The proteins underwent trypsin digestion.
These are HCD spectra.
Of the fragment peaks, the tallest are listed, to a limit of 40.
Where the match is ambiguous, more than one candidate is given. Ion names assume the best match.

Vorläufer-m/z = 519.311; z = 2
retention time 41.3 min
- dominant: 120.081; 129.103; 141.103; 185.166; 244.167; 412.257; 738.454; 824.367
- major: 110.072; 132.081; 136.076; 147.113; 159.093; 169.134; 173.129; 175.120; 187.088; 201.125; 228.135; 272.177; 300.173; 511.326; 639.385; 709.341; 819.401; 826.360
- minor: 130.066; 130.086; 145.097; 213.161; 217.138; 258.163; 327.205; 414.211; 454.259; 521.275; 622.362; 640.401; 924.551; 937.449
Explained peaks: 147.113 (y1), 244.167 (y2), 412.257 (y4), 511.326 (y5), 639.385 (y6), 738.454 (y7), 300.173 (b2), 129.103 (y1-H2O), 130.086 (y1-NH3), 622.362 (y6-NH3), 454.259 (y8-NH3++), 272.177 (a2), 327.205 (int VQV), 159.093 (imm(W))
What it could be:
* IWVQVPAPK (0.99)
Mods: none
Theoretical neutral mass: 1036.6070 Da
Cleavages seen: 6 of 8